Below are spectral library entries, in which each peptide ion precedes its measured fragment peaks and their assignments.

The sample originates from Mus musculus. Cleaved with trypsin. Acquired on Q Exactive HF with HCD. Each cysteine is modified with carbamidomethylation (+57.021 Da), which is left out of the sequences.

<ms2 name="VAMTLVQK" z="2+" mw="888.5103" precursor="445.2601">
<Mz>120.081 129.066 129.102 130.065 130.086 132.080 136.076 143.117 147.112 149.044 157.133 158.092 159.091 167.055 170.059 171.112 175.118 185.164 187.086 187.143 199.180 213.159 215.084 215.138 218.149 221.955 223.155 225.042 227.175 228.134 231.112 240.132 244.164 251.149 257.160 258.143 260.138 275.170 304.131 305.193 328.168 341.017 342.996 346.178 359.027 374.238 402.242 414.721 472.322 473.280 487.322 562.273 563.277 588.370 601.339 638.393 661.340 662.344 677.365 706.439 719.409 775.428 790.440 791.453</Mz>
<intensity>124 48 161 54 56 59 47 215 95 87 25 29 186 214 42 103 121 103 84 32 154 26 35 36 32 33 46 70 45 49 25 26 32 33 67 94 52 96 35 33 70 87 78 61 1000 95 35 179 34 30 34 43 44 76 98 31 63 122 31 32 110 41 102 31</intensity>
<assignment>"" "" "y1-H2O" "" "y1-NH3" "" "" "a2" "y1" "" "" "" "" "" "" "b2" "" "" "" "" "" "" "" "" "" "" "" "" "" "" "" "" "y4^2" "" "y2-H2O" "y2-NH3" "" "y2" "int. AMT" "" "int. MTL-H2O" "" "" "int. MTL" "" "y3" "" "" "" "" "y4" "" "" "y5" "" "" "" "" "" "" "y6" "" "y7" ""</assignment>
</ms2>
Confidence: 99%